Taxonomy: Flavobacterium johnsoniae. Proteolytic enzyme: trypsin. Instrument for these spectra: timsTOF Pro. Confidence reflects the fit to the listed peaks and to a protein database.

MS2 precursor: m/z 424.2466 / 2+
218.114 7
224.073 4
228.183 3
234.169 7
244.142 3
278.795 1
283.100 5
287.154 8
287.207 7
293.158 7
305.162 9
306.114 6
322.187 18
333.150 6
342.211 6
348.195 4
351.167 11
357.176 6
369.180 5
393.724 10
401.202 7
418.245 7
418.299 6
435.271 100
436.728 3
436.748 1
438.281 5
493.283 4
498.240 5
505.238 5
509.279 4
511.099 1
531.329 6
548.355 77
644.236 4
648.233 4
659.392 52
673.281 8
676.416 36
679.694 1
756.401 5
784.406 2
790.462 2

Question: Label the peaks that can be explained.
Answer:
- y2, 322.187
- y3, 435.271
- y4, 548.355
- y5, 676.416
- y6, 790.462
- y2-NH3, 305.162
- y3-NH3, 418.245
- y4-NH3, 531.329
- y5-NH3, 659.392
- b3-NH3, 283.100

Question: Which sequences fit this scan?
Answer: GNQILFR - 0.90

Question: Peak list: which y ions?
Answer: y2, y3, y4, y5 and y6.

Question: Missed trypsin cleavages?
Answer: No missed cleavages.

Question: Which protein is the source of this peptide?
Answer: Hypothetical lipoprotein (Fjoh_1407, A5FK33), residues 181 to 187 (not unique: other genes encoding it, 1).

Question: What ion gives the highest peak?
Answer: Peak at m/z 435.271, assigned y3: the last 3 residues (LFR), charge 1+.